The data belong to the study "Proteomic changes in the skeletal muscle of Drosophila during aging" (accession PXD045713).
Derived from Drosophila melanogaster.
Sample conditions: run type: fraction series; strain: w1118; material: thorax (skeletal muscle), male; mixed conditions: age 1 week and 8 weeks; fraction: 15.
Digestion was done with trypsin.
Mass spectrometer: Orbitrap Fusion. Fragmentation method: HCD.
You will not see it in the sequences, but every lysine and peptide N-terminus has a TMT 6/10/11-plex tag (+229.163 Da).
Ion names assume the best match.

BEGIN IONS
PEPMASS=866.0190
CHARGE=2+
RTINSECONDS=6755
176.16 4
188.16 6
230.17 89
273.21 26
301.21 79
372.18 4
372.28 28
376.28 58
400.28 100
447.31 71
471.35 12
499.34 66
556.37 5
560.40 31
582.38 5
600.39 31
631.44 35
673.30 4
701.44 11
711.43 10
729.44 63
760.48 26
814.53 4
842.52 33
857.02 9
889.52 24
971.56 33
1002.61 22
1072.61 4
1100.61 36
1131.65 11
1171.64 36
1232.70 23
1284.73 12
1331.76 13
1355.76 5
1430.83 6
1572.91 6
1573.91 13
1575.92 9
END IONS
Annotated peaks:
mz,ion
376.28,y1 +K
447.31,y2 +A
560.40,y3 +I
631.44,y4 +A
760.48,y5 +E
889.52,y6 +E
1002.61,y7 +L
1131.65,y8 +E
1232.70,y9 +T
1331.76,y10 +V
1430.83,y11 +V
301.21,b1 +A
400.28,b2 +V
499.34,b3 +V
600.39,b4 +T
729.44,b5 +E
842.52,b6 +L
971.56,b7 +E
1100.61,b8 +E
1171.64,b9 +A
1284.73,b10 +I
1355.76,b11 +A
582.38,b4-18
711.43,b5-18
273.21,a1
372.28,a2
471.35,a3
701.44,a5
814.53,a6
1072.61,a8
857.02,precursor-18^2
372.18,internal ELE
230.17,intact tag
Proposed peptides:
- AVVTELEEAIAK | 0.99
Modified residues: only the fixed ones
Calculated monoisotopic mass: 1730.0231 Da
Error: +0.2 ppm
Share of listed intensity explained: 96%
Bonds covered: 11 of 11
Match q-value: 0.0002
Protein match: Protein seele (sel, Q7JXF7)
Protein positions: 32-43
Precursor neutral mass: 1730.023 Da
Order not shown by the fragments: none